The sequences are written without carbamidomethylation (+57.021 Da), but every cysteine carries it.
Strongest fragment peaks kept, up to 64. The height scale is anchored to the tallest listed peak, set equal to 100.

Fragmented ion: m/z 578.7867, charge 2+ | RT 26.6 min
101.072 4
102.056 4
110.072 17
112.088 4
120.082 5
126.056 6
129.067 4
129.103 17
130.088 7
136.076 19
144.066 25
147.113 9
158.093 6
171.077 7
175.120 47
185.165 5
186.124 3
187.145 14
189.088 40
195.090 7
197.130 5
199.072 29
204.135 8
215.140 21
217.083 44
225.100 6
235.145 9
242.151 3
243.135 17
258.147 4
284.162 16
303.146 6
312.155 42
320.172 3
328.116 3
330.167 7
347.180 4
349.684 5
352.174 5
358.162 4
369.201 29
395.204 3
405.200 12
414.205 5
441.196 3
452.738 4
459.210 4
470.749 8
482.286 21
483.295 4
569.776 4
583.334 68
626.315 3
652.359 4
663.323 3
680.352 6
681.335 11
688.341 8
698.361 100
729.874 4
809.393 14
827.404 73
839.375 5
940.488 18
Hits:
1. DTLEN(+0.98)TIGHR 99%
Calculated mass: 1155.5520 Da | Precursor error: +5.9 ppm | Backbone bonds with an ion: 7 of 9 | Protein: Enoyl-CoA delta isomerase 1, mitochondrial (ECI1, P42126) | Residues: 191-200 | Neutral mass: 1155.559 Da | Order taken from the database: D1-T2, G8-H9
Explained peaks:
101.072 4 none
102.056 4 imm E
110.072 17 imm H
112.088 4 imm R-NH3
120.082 5 none
126.056 6 none
129.067 4 none
129.103 17 none
130.088 7 none
136.076 19 none
144.066 25 none
147.113 9 none
158.093 6 y1-NH3
171.077 7 none
175.120 47 y1
185.165 5 none
186.124 3 none
187.145 14 TL-CO internal
189.088 40 a2
195.090 7 GH internal
197.130 5 TL-H2O internal
199.072 29 b2-H2O
204.135 8 none
215.140 21 TL internal
217.083 44 b2
225.100 6 none
235.145 9 none
242.151 3 none
243.135 17 LE internal
258.147 4 none
284.162 16 none
303.146 6 none
312.155 42 b3-H2O
320.172 3 none
328.116 3 none
330.167 7 b3
347.180 4 none
349.684 5 y6++
352.174 5 y3-NH3
358.162 4 LEN(+0.98) internal
369.201 29 y3
395.204 3 none
405.200 12 y7-H2O++
414.205 5 y7++
441.196 3 b4-H2O
452.738 4 none
459.210 4 b4
470.749 8 y8++
482.286 21 y4
483.295 4 none
569.776 4 parent-H2O++
583.334 68 y5
626.315 3 none
652.359 4 none
663.323 3 none
680.352 6 y6-H2O
681.335 11 y6-NH3
688.341 8 none
698.361 100 y6
729.874 4 none
809.393 14 y7-H2O
827.404 73 y7
839.375 5 none
940.488 18 y8

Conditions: The biological source of the sample is Homo sapiens. The digest was prepared with trypsin. Fragmentation method: HCD.